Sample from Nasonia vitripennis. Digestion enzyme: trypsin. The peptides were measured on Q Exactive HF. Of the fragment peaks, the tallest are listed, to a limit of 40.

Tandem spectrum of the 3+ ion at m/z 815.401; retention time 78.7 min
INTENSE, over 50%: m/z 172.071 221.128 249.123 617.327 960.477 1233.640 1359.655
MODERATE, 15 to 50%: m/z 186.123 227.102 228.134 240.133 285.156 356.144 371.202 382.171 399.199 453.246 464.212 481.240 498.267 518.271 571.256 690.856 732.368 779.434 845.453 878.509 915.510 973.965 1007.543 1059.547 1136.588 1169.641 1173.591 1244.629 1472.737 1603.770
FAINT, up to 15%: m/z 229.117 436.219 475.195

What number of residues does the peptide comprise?
Number of residues: 23.

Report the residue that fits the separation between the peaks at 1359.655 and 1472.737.
Here the gap is 113.082, a match for leucine or isoleucine (L/I) with its residue mass of 113.084.

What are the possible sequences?
GNLNVGGTQMLDANVDIDVFHSK
Assignment confidence: 0.99

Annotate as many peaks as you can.
b2: 172.071
int(NL): 228.134
int(LD): 229.117
b3: 285.156
y3: 371.202
b4-NH3: 382.171
b4: 399.199
b5-NH3: 481.240
b5: 498.267
y4: 518.271
y6: 732.368
y7: 845.453
y8: 960.477
y18++: 973.965
y9: 1059.547
y10: 1173.591
y11: 1244.629
y12: 1359.655
y13: 1472.737
y14: 1603.770

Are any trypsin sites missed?
Count: 0.

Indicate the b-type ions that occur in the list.
b2, b3, b4 and b5.